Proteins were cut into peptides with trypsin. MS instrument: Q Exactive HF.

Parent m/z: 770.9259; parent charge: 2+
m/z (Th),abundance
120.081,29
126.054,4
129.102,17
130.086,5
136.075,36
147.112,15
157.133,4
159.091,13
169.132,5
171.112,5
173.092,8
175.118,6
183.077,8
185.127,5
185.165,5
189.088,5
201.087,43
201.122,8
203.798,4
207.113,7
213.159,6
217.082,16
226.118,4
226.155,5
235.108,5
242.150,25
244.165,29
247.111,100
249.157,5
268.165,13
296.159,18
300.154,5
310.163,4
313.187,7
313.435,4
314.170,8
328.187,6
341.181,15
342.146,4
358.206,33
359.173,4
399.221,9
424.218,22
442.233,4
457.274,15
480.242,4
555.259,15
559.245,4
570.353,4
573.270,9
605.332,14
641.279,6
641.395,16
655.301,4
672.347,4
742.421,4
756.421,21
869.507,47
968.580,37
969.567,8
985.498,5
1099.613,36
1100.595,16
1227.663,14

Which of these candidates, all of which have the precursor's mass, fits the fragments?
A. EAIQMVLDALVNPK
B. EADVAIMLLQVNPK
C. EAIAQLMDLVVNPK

A, that is, EAIQMVLDALVNPK.

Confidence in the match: 99%
Identified fragments:
129.10: y1-H2O
130.09: y1-NH3
147.11: y1
157.13: int(AI-CO)
173.09: a2
183.08: b2-H2O
185.13: int(AI)
185.17: int(VL-CO)
201.09: b2
213.16: int(VL)
226.16: y2-H2O
242.15: int(IQ)
244.17: y2
296.16: b3-H2O
300.15: int(LDA)
313.19: int(AIQ)
314.17: b3
328.19: int(VLD)
341.18: y3-NH3
358.21: y3
359.17: int(QMV)
399.22: int(VLDA)
424.22: b4-H2O
442.23: b4
457.27: y4
555.26: b5-H2O
570.35: y5
573.27: b5
605.33: y11-H2O 2+
641.40: y6
655.30: b6-NH3
672.35: b6
756.42: y7
869.51: y8
968.58: y9
1099.61: y10
1227.66: y11